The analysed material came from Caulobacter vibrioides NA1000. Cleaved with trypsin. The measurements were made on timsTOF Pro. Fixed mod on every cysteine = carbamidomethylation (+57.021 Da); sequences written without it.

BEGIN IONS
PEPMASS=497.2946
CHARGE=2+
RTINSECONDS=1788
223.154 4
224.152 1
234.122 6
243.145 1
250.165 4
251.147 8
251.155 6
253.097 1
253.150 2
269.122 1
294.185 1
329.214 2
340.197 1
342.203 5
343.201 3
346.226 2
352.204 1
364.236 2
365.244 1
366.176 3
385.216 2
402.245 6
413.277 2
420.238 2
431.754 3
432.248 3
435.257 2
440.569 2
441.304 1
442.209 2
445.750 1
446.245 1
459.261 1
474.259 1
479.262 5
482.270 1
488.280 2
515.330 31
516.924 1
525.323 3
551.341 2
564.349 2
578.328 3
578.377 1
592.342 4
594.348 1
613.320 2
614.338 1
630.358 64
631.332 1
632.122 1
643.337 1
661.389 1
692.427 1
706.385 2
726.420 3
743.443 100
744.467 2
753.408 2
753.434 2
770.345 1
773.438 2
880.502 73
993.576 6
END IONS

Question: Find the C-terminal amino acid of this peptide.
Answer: R = arginine.

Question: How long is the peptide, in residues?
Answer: The peptide is 8 residues long.

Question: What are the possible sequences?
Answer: IHLDLVQR
ID confidence: 99%

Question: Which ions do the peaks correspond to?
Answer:
743.443 y6
880.502 y7
630.358 y5
515.330 y4
251.147 b2
402.245 y3
342.203 internal LDL
479.262 b4
592.342 b5
223.154 a2
726.420 y6-NH3
366.176 internal HLD
385.216 y3-NH3
364.236 b3
346.226 b3-H2O
564.349 a5

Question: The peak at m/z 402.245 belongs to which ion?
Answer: The peak at m/z 402.245 is assigned to y3, which represents the last 3 residues (VQR), charge 1+.

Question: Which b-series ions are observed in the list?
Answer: b2, b3, b4 and b5.

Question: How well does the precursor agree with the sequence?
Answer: That is an error of -2.1 ppm, since the calculated m/z is 497.2956.

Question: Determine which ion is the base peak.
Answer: m/z 743.443 is identified as y6, representing the last 6 residues (LDLVQR), charge 1+.